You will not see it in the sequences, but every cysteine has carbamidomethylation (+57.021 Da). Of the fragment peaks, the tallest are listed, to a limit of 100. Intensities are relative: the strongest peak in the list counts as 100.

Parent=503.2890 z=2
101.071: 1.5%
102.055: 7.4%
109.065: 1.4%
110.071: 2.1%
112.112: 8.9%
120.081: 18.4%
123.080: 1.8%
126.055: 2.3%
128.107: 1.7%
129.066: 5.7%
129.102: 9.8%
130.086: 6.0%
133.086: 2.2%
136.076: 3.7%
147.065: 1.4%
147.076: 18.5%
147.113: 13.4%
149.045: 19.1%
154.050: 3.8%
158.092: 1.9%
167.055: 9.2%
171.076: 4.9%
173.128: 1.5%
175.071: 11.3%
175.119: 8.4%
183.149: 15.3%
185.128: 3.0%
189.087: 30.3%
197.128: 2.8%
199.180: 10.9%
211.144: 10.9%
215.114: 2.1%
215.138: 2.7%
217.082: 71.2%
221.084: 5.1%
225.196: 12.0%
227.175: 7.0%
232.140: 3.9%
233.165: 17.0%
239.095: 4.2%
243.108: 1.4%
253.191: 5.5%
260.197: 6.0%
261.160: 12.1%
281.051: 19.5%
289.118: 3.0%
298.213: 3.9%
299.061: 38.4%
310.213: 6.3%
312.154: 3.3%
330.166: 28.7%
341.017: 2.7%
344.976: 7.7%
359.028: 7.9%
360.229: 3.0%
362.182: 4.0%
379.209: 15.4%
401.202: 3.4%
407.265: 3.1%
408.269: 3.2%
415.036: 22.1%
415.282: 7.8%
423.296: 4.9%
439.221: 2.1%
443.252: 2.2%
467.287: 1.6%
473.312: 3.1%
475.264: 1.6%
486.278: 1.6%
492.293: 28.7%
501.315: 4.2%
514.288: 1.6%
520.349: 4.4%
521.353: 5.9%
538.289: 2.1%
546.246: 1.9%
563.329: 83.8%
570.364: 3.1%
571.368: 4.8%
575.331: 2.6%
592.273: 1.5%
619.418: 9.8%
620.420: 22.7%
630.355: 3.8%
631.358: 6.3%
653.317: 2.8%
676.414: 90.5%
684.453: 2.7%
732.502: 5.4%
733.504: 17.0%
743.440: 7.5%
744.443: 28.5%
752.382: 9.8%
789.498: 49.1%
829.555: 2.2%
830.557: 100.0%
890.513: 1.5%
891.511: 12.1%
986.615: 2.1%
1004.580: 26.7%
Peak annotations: y1 175.119; y2 232.140; y3 379.209; y4 492.293; y5 563.329; y6 676.414; y7 789.498; b2 217.082; b3 330.166; b4 443.252; b5 514.288; y1-NH3 158.092; y2-NH3 215.114; y3-NH3 362.182; y4-NH3 475.264; b3-H2O 312.154; a2 189.087; internal ILA 298.213; immonium E 102.055; immonium F 120.081
Proposed peptide: SEILALFGR (confidence 99%)
Modifications: none
Chemical formula: C46H76N12O13
Calculated mass: 1004.5655 Da
Error: -2.0 ppm
Share of listed intensity explained: 40%
Precursor neutral mass: 1004.563 Da
Order not shown by the fragments: S1-E2

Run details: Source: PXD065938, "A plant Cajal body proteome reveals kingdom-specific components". The sample under study is from Nicotiana benthamiana. Digestion of the proteins employed trypsin. Peaks come from MaxQuant's processed lists, in which most multiply charged fragments are given as 1+.